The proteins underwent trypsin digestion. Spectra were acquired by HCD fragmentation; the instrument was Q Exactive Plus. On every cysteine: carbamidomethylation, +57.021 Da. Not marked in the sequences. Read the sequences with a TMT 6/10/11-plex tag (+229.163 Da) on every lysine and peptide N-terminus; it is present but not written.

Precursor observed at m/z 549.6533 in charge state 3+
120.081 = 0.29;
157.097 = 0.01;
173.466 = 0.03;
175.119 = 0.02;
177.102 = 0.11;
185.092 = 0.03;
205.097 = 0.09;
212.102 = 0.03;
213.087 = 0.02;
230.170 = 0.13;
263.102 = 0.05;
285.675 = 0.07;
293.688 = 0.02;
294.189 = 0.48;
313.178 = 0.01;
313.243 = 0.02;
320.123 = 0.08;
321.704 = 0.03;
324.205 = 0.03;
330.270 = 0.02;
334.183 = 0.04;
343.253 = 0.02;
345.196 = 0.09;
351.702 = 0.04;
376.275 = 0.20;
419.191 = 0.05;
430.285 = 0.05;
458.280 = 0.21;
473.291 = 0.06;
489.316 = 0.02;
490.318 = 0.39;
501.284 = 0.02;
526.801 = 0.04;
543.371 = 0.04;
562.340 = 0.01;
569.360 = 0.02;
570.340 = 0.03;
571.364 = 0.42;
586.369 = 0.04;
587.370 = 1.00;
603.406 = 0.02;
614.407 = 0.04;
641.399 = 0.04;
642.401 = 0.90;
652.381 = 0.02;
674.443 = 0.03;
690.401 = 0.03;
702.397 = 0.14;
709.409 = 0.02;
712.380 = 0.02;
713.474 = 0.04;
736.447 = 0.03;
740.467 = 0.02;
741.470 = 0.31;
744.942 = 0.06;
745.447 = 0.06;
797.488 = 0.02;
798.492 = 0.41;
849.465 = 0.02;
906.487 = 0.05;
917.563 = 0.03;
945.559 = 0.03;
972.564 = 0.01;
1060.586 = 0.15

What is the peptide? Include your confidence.
DIIAVGFDPNK [99%]

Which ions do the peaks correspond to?
y1 376.275, y2 490.318, y3 587.370, y3(2+) 294.189, y4 702.397, y4(2+) 351.702, y5 849.465, y6 906.487, b1 345.196, b2 458.280, b3 571.364, b4 642.401, b5 741.470, b6 798.492, b7 945.559, b8 1060.586, y2-NH3 473.291, y3-H2O 569.360, y3-NH3 570.340, y3-NH3(2+) 285.675, a2 430.285, a3 543.371, a4 614.407, a5 713.474, a7 917.563, internal VG 157.097, internal GF-CO 177.102, internal DP-CO 185.092, internal GF 205.097, internal PN 212.102, internal DP 213.087, internal FD 263.102, internal GFD 320.123, internal VGFD 419.191, F immonium 120.081, intact tag 230.170